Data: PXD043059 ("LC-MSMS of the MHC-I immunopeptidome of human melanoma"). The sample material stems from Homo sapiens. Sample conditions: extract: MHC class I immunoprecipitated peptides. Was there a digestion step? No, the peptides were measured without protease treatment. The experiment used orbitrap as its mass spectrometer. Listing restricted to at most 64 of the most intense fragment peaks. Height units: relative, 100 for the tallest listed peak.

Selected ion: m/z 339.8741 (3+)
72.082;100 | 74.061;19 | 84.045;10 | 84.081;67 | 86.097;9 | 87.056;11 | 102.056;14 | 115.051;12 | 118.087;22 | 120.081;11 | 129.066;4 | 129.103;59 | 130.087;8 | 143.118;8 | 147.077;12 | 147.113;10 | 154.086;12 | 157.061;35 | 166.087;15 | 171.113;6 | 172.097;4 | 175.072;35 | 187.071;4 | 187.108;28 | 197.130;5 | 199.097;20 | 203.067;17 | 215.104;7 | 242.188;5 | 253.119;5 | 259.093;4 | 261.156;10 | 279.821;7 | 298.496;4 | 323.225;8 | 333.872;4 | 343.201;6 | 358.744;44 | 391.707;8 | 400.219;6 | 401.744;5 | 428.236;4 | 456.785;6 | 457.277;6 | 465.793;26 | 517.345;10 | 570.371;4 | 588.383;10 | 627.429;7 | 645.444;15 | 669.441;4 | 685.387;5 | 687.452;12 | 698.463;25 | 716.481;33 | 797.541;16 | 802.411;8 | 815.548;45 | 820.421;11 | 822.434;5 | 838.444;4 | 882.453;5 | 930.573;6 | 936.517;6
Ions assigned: y1 (147.113), y1^2 (74.061), y4 (517.345), y5 (645.444), y5^2 (323.225), y6 (716.481), y6^2 (358.744), y7 (815.548), y8 (930.573), y8^2 (465.793), b2 (203.067), y1-H2O (129.103), y1-NH3 (130.087), y5-H2O (627.429), y6-H2O (698.463), y7-H2O (797.541), y8-H2O^2 (456.785), y8-NH3^2 (457.277), a2 (175.072), prec-H2O^3 (333.872), internal VA-CO (143.118), internal VA (171.113), internal DV-CO (187.108), internal DV (215.104), immonium V (72.082), immonium K-NH3 (84.081), immonium L/I (86.097)
Leading candidate: SDVAKRLTK (very high)
Molecular formula: C43H80N14O14; Monoisotopic mass: 1016.5978 Da; Error: +2.6 ppm; Explained intensity: 66%; Bonds covered: 6 of 8; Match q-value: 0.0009; Species: Homo sapiens; Precursor neutral mass: 1016.600 Da